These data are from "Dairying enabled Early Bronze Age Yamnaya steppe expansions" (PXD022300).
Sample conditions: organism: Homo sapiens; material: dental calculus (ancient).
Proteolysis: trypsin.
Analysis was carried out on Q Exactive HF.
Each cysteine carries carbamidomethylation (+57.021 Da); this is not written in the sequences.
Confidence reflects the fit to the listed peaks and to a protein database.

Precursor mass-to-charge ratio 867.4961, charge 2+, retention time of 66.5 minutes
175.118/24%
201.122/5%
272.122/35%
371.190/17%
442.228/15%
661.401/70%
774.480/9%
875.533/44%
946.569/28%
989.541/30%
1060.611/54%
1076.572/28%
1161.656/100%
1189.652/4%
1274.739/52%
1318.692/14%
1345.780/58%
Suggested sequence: TSTVALTNATLPYLLR
Confidence: 0.99
Not ruled out: none found
PTMs: none | Calculated mass: 1732.9723 Da | Explained intensity: 87% | Backbone bonds with an ion: 9 of 15 | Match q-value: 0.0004 | Measured neutral mass: 1732.978 Da | Order not fixed by the main ion series: T1-V4, P12-L15
Interpreted peaks:
- y1, 175.118
- int(TV), 201.122
- b3-H2O, 272.122
- b4-H2O, 371.190
- b5-H2O, 442.228
- y5, 661.401
- y6, 774.480
- y7, 875.533
- y8, 946.569
- y9, 1060.611
- y10, 1161.656
- y11, 1274.739
- y12, 1345.780